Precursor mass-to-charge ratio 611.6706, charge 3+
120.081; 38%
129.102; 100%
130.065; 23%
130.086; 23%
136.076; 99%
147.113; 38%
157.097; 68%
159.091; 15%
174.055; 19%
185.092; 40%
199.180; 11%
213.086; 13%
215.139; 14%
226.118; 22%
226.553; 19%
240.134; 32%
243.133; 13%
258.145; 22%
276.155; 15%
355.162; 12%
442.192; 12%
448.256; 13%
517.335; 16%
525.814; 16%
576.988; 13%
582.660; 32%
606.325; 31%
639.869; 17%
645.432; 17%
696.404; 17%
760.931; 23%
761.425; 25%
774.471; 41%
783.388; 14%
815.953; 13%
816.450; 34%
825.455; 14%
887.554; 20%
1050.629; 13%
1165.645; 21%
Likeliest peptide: SPQELLDYIEKLKEK (prob. 0.99)
Modified residues: none
Theoretical neutral mass: 1831.9931 Da
Share of listed intensity explained: 73%
Bond coverage: 13 of 14
Protein's organism: Fervidobacterium pennivorans
Precursor neutral mass: 1831.990 Da
Order taken from the database: L12-K13
Fragment annotation:
129.102  y1-H2O
136.076  Imm-Y
157.097  a2
774.471  y6
185.092  b2
147.113  y1
816.450  y13-NH3^2
582.660  y14^3
760.931  y12^2
130.086  y1-NH3
258.145  y2-H2O
226.118  int. PQ
1165.645  y9
887.554  y7
645.432  y5
696.404  y11^2
639.869  y10^2
517.335  y4
525.814  y8^2
276.155  y2
783.388  b7
215.139  int. EL-CO
815.953  y13-H2O^2
243.133  int. EL
442.192  b4
355.162  int. PQE

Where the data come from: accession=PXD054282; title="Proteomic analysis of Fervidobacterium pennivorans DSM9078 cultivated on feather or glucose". The sample comes from Fervidobacterium pennivorans DSM 9078. Recorded for this sample: strain: DSM 9078; genome: CP003260. The proteins had been digested by trypsin. The mass spectrometer used for acquisition was Orbitrap Exploris 480.